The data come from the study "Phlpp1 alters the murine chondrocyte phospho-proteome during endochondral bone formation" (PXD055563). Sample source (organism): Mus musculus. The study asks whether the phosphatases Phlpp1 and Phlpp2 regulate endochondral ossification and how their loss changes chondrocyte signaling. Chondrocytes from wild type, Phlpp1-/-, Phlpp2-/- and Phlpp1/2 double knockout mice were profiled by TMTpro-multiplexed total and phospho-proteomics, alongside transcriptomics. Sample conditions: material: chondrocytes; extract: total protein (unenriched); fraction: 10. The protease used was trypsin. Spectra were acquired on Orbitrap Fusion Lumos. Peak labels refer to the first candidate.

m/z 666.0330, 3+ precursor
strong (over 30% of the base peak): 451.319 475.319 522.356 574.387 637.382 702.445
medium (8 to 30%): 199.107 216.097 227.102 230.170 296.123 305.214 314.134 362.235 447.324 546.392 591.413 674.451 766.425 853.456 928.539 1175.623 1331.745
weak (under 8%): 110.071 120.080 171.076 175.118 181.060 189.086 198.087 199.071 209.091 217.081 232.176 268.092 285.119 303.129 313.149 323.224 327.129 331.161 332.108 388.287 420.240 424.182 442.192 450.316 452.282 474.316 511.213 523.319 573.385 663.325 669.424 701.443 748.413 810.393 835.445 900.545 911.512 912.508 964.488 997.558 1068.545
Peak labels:
b4 702.45
b3 574.39
b2 475.32
y1 451.32
y2 522.36
y3 637.38
internal-PE 227.10
y5 853.46
b1 362.24
internal-PE-28 199.11
a2 447.32
y4 766.43
intact tag 305.21
a4 674.45
a3 546.39
internal-PES 314.13
internal-SQ 216.10
internal-PES-18 296.12
b6 928.54
internal-QPES 442.19
internal-ES-18 199.07
y7 1068.55
y4-18 748.41
internal-SQ-18 198.09
internal-ES 217.08
internal-PE-18 209.09
b7-18 997.56
internal-SQS-18 285.12
y5-18 835.45
y6-17 964.49
internal-SED 332.11
b6-17 911.51
internal-ES-28 189.09
internal-SQS 303.13
a6 900.55
ID: (+304.21)-GLVQPESQSEDAK(+304.21) (99%)
Theoretical neutral mass: 1995.0770 Da
Explained intensity: 80%
Backbone bonds with an ion: 10 of 12
Residues whose order the peaks leave open: P5-E6, S7-Q8